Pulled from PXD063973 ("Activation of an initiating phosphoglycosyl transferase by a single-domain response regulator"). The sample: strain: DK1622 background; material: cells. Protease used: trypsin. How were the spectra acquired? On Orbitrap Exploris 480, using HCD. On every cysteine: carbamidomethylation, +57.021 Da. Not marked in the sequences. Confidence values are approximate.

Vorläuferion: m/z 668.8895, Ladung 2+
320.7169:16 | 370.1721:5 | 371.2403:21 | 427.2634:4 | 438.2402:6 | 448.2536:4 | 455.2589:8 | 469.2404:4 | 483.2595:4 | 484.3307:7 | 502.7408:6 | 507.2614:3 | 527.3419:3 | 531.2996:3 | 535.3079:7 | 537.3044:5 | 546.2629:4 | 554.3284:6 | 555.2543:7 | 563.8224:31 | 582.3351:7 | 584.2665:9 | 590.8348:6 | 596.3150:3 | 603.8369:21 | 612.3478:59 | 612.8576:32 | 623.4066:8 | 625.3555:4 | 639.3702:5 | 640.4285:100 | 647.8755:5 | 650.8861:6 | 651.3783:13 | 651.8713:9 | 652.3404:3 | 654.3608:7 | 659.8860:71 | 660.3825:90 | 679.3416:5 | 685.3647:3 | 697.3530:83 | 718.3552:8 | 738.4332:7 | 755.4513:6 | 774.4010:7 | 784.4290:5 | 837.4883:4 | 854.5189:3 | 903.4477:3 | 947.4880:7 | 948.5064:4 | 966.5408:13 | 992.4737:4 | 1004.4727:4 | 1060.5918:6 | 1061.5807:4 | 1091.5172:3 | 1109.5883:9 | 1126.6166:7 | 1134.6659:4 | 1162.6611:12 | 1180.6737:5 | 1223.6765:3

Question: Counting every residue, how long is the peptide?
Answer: It has 12 residues.

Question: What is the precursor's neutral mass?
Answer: Take the m/z, subtract 1.00728, multiply what remains by 2, and you get 1335.764 Da.

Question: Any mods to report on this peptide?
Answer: Negative.

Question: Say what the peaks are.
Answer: y3 +PVR = 371.24, y4 +R = 527.34, y5 +I = 640.43, y6 +D = 755.45, y7 +V = 854.52, y9++ +SQ = 535.31, y10 +G = 1126.62, y10++ = 563.82, y11 +P = 1223.68, y11++ = 612.35, b5 = 483.26, b6 +V = 582.34, b7 +D = 697.35, b9 +IR = 966.54, b11 +PV = 1162.66, y5-NH3 = 623.41, y6-NH3 = 738.43, y7-NH3 = 837.49, y10-NH3 = 1109.59, y11-NH3++ = 603.84, b7-H2O = 679.34, a5 = 455.26, a6 = 554.33, a11 = 1134.67, parent-H2O++ = 659.89, parent-NH3++ = 660.38, internal PGSQ = 370.17, internal PGSQV = 469.24, internal PGSQVD = 584.27

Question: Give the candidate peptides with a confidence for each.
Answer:
1. LPGSQVDIRPVR [99%]

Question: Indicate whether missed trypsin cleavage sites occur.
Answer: None present.

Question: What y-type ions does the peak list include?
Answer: y3, y4, y5, y6, y7, y9, y10 and y11.

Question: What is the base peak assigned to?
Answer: The signal at m/z 640.4285 is annotated y5: the last 5 residues (IRPVR), charge 1+.

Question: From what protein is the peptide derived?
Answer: Small ribosomal subunit protein bS1 (rpsA, Q1D5U8), residues 147 to 158.